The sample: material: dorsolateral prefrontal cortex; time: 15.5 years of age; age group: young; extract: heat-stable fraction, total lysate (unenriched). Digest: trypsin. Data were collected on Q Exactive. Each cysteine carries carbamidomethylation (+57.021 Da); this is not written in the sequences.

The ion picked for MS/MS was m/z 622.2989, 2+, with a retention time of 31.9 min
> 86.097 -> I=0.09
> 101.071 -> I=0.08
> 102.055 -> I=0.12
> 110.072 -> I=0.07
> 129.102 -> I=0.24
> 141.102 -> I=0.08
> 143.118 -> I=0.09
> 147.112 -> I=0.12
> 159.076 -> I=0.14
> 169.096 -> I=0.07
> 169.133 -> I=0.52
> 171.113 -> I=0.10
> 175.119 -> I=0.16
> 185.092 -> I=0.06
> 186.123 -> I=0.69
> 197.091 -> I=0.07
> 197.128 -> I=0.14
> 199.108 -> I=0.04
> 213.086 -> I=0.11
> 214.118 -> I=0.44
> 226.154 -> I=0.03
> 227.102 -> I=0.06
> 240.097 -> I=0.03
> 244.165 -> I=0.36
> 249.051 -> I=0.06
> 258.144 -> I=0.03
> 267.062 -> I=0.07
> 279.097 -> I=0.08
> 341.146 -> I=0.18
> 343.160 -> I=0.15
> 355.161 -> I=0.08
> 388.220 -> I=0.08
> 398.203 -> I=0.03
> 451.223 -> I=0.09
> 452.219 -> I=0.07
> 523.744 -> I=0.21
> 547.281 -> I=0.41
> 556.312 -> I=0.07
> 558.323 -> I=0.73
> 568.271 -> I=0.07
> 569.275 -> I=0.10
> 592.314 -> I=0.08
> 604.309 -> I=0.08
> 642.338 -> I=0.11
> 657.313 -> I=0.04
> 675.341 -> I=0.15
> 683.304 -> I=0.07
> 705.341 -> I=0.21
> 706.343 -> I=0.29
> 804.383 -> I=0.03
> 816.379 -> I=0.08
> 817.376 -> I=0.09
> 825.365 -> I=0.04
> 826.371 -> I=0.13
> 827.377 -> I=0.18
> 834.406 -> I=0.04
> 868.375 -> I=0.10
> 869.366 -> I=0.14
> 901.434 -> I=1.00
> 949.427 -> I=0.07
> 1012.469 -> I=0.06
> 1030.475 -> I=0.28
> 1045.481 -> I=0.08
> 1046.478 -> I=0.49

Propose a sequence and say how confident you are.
{"NVEPEQPSTSR": "99%"}

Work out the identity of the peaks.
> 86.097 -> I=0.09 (?)
> 101.071 -> I=0.08 (Imm-Q)
> 102.055 -> I=0.12 (Imm-E)
> 110.072 -> I=0.07 (?)
> 129.102 -> I=0.24 (?)
> 141.102 -> I=0.08 (?)
> 143.118 -> I=0.09 (?)
> 147.112 -> I=0.12 (?)
> 159.076 -> I=0.14 (?)
> 169.096 -> I=0.07 (?)
> 169.133 -> I=0.52 (?)
> 171.113 -> I=0.10 (?)
> 175.119 -> I=0.16 (y1)
> 185.092 -> I=0.06 (?)
> 186.123 -> I=0.69 (a2)
> 197.091 -> I=0.07 (b2-17)
> 197.128 -> I=0.14 (?)
> 199.108 -> I=0.04 (?)
> 213.086 -> I=0.11 (?)
> 214.118 -> I=0.44 (b2)
> 226.154 -> I=0.03 (?)
> 227.102 -> I=0.06 (?)
> 240.097 -> I=0.03 (?)
> 244.165 -> I=0.36 (?)
> 249.051 -> I=0.06 (?)
> 258.144 -> I=0.03 (?)
> 267.062 -> I=0.07 (?)
> 279.097 -> I=0.08 (?)
> 341.146 -> I=0.18 (?)
> 343.160 -> I=0.15 (b3)
> 355.161 -> I=0.08 (int(PEQ))
> 388.220 -> I=0.08 (?)
> 398.203 -> I=0.03 (?)
> 451.223 -> I=0.09 (y8^2)
> 452.219 -> I=0.07 (?)
> 523.744 -> I=0.21 (?)
> 547.281 -> I=0.41 (y5)
> 556.312 -> I=0.07 (?)
> 558.323 -> I=0.73 (?)
> 568.271 -> I=0.07 (?)
> 569.275 -> I=0.10 (?)
> 592.314 -> I=0.08 (?)
> 604.309 -> I=0.08 (?)
> 642.338 -> I=0.11 (?)
> 657.313 -> I=0.04 (?)
> 675.341 -> I=0.15 (y6)
> 683.304 -> I=0.07 (?)
> 705.341 -> I=0.21 (?)
> 706.343 -> I=0.29 (?)
> 804.383 -> I=0.03 (y7)
> 816.379 -> I=0.08 (?)
> 817.376 -> I=0.09 (?)
> 825.365 -> I=0.04 (?)
> 826.371 -> I=0.13 (?)
> 827.377 -> I=0.18 (?)
> 834.406 -> I=0.04 (?)
> 868.375 -> I=0.10 (?)
> 869.366 -> I=0.14 (?)
> 901.434 -> I=1.00 (y8)
> 949.427 -> I=0.07 (?)
> 1012.469 -> I=0.06 (y9-18)
> 1030.475 -> I=0.28 (y9)
> 1045.481 -> I=0.08 (?)
> 1046.478 -> I=0.49 (?)